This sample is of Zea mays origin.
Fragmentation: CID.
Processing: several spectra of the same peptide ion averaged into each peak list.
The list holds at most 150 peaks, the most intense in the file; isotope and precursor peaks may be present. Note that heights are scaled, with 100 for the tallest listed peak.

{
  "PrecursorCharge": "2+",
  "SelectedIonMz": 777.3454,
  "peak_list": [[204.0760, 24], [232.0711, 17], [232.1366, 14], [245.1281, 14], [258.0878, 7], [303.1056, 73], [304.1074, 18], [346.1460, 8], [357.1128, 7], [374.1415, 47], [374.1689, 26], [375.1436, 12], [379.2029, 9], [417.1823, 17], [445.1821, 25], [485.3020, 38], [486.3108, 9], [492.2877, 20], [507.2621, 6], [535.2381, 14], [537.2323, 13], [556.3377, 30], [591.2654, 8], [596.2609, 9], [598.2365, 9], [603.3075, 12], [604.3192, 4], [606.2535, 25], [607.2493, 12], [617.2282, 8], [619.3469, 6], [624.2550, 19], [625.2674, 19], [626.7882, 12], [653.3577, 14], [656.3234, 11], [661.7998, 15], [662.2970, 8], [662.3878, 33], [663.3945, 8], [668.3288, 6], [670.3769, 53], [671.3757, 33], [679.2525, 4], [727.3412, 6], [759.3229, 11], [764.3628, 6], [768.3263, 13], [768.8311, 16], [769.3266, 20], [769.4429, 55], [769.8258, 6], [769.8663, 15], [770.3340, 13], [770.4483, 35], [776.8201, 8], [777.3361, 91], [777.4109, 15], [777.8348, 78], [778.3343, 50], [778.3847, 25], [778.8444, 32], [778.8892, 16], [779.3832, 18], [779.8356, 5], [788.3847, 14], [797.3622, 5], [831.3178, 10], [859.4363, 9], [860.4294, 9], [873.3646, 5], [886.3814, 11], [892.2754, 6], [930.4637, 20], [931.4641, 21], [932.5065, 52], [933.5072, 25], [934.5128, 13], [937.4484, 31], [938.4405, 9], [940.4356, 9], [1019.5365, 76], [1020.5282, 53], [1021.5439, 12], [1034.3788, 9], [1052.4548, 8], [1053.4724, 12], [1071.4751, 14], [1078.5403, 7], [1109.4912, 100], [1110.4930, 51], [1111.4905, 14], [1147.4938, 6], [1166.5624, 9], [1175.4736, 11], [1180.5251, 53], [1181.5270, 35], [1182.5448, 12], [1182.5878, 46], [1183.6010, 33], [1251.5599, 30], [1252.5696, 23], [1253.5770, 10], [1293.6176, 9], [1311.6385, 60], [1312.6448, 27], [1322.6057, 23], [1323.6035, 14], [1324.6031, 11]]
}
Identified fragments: 204.0760 a2 | 232.0711 b2 | 232.1366 y2 | 303.1056 b3 | 304.1074 b3 isotope | 346.1460 a4 | 374.1415 b4 | 375.1436 b4 isotope | 379.2029 y3 | 417.1823 a5 | 445.1821 b5 | 492.2877 y4 | 617.2282 b7 | 661.7998 y13++ | 662.2970 y13++ isotope | 662.3878 y6 | 663.3945 y6 isotope | 768.3263 precursor-H2O++ | 768.8311 precursor-NH3++ | 769.3266 precursor-NH3++ isotope | 769.8258 precursor-NH3++ 2nd isotope | 777.3361 precursor++ | 777.8348 precursor++ isotope | 778.3343 precursor++ 2nd isotope | 778.8444 precursor++ 3rd isotope | 892.2754 b9 | 937.4484 y8 | 938.4405 y8 isotope | 1052.4548 y9 | 1109.4912 y10 | 1110.4930 y10 isotope | 1111.4905 y10 2nd isotope | 1175.4736 b12 | 1180.5251 y11 | 1181.5270 y11 isotope | 1182.5448 y11 2nd isotope | 1251.5599 y12 | 1252.5696 y12 isotope | 1253.5770 y12 2nd isotope | 1322.6057 y13 | 1323.6035 y13 isotope | 1324.6031 y13 2nd isotope
First choice: C[+57.0215]AAAAGDC[+57.0215]DGLLFGR
Reliability: confident
Elemental formula: C63H100N20O22S2; Calculated monoisotopic mass: 1552.6762 Da; Bond coverage: 10 of 14; Order taken from the database: C1-A2, C8-D9, G10-L11, G14-R15